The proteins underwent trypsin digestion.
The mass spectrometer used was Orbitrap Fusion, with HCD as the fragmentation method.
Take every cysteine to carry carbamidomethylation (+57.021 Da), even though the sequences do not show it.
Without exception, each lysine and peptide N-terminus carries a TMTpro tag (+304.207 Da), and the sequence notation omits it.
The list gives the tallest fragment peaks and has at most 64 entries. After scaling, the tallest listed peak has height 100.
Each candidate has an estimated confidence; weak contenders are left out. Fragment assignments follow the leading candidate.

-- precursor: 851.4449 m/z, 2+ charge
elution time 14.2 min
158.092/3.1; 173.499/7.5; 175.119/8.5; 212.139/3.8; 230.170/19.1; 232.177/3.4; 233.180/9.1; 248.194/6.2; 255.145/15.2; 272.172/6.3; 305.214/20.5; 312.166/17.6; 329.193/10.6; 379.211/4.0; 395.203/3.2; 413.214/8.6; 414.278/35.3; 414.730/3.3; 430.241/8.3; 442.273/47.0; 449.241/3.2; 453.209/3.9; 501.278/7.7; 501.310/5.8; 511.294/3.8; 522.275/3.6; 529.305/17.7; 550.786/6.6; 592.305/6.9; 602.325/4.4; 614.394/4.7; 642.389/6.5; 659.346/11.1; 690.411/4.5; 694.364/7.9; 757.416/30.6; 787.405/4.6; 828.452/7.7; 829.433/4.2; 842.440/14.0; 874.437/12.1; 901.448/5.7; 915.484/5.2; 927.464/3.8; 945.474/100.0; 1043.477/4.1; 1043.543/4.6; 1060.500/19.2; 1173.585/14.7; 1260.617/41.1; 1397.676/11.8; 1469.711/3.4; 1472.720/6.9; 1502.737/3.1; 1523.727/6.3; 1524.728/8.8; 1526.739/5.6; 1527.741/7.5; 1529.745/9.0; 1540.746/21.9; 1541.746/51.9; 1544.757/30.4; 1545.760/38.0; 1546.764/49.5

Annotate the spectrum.
158.092 is y1-NH3; 175.119 is y1; 255.145 is y2-NH3; 272.172 is y2; 305.214 is whole tag; 312.166 is y3-NH3; 329.193 is y3; 413.214 is y4-NH3; 414.278 is a1; 430.241 is y4; 442.273 is b1; 501.278 is y5; 501.310 is a2; 511.294 is b2-H2O; 522.275 is b7 2+; 529.305 is b2; 550.786 is b8 2+; 592.305 is b9-H2O 2+; 602.325 is y6; 614.394 is a3; 642.389 is b3; 659.346 is y7; 757.416 is b4; 787.405 is y8; 828.452 is b5; 842.440 is parent-H2O 2+; 874.437 is y9; 915.484 is b6; 927.464 is y10-H2O; 945.474 is y10; 1043.477 is y11-NH3; 1043.543 is b7; 1060.500 is y11; 1173.585 is y12; 1260.617 is y13

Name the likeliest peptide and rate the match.
HSLDASQGTATGPR (confidence 99%)

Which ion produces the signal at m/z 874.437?
m/z 874.437 = y9; the last 9 residues (SQGTATGPR), charge 1+.

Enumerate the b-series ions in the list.
b1, b2, b3, b4, b5, b6, b7 and b8.

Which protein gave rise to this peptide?
Ac1164 (Pdhx, Q7TQ85), residues 85 to 98 (shared; other genes: 1).